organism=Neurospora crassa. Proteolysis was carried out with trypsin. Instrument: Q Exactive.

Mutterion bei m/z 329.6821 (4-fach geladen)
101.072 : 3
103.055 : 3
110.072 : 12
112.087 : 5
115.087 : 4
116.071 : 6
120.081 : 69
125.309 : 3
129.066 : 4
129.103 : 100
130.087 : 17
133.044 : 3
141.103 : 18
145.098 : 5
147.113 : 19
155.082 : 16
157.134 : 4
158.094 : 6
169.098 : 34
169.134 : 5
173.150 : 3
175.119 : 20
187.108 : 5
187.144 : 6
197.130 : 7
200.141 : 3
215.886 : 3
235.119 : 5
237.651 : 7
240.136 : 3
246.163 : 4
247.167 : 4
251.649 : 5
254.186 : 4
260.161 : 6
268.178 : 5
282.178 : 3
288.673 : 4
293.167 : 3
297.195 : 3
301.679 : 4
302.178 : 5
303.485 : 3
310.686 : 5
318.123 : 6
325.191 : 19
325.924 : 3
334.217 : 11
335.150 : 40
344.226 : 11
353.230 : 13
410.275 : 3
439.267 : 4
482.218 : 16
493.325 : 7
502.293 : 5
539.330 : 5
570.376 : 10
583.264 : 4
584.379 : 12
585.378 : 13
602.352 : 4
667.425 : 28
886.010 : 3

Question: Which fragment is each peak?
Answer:
| m/z | ion |
|---|---|
| 110.072 | Imm-H |
| 112.087 | Imm-R-NH3 |
| 120.081 | Imm-F |
| 133.044 | Imm-C(cam) |
| 158.094 | y1-NH3 |
| 175.119 | y1 |
| 251.649 | b4-NH3++ |
| 260.161 | b4++ |
| 268.178 | b2-NH3 |
| 301.679 | b5-H2O++ |
| 310.686 | b5++ |
| 318.123 | y2-NH3 |
| 335.150 | y2 |
| 482.218 | y3 |
| 502.293 | b4-NH3 |
| 583.264 | y4 |
| 602.352 | b5-H2O |

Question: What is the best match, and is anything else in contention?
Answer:
1) KRPHTITFC(+57.02)R	very strong

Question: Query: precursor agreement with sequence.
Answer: Error +1.1 ppm vs. calculated m/z 329.6818.

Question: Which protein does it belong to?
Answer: Ribosome production factor 2 homolog (NCU08595, Q7SCN3), residues 95 to 104.

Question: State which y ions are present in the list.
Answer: y1, y2, y3 and y4.